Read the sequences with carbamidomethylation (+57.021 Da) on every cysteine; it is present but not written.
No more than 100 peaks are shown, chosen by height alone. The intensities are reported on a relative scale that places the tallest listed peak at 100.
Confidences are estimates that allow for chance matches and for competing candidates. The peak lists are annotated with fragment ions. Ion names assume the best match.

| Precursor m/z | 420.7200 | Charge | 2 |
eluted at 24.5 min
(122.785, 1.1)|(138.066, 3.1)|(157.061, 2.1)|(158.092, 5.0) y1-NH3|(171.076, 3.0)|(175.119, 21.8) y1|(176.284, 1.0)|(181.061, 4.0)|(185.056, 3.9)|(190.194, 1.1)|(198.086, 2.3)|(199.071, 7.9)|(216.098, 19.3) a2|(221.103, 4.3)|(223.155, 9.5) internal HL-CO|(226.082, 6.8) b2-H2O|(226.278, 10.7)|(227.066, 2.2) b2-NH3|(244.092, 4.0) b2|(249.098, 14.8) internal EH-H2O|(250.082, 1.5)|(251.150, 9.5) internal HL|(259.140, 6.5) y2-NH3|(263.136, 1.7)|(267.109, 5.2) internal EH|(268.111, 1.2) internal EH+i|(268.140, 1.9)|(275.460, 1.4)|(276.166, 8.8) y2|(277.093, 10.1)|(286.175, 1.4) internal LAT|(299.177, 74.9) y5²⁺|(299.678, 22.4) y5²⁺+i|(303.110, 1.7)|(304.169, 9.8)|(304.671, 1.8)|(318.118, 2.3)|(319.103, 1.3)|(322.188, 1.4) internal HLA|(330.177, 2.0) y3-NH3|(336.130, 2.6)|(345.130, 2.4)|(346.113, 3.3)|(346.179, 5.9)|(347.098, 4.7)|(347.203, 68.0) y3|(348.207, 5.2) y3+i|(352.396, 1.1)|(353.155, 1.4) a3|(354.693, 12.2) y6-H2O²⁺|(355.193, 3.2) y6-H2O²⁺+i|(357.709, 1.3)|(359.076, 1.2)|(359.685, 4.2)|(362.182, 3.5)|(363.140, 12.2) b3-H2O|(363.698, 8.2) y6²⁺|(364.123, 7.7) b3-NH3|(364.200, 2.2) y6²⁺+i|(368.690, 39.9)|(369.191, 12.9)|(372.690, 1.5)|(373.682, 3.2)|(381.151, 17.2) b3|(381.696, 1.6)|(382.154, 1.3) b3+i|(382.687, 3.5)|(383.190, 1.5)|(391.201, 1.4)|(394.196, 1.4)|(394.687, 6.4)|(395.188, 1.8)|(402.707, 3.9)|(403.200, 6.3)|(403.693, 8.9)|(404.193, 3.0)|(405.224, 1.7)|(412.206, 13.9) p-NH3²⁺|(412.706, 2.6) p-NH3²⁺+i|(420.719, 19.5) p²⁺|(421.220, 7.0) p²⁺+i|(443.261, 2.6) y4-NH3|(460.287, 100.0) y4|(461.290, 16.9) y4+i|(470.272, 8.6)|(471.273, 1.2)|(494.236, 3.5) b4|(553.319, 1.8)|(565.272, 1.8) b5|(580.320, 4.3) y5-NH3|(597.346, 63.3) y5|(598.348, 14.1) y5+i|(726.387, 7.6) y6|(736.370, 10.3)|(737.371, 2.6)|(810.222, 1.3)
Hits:
- NEHLATR (high)
Molecular formula: C34H57N13O12; Backbone bonds with an ion: 6 of 6; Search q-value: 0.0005; Taxon: Chlamydomonas reinhardtii; Termini: one end was not made by the enzyme

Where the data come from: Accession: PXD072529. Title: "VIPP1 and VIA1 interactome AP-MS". The study's record names Synechocystis sp. PCC 6803 and Chlamydomonas reinhardtii. Recorded for this sample: extract: co-immunoprecipitation eluate, in-gel trypsin digest. Enzyme used for proteolysis: trypsin. Fragment ions were generated by HCD.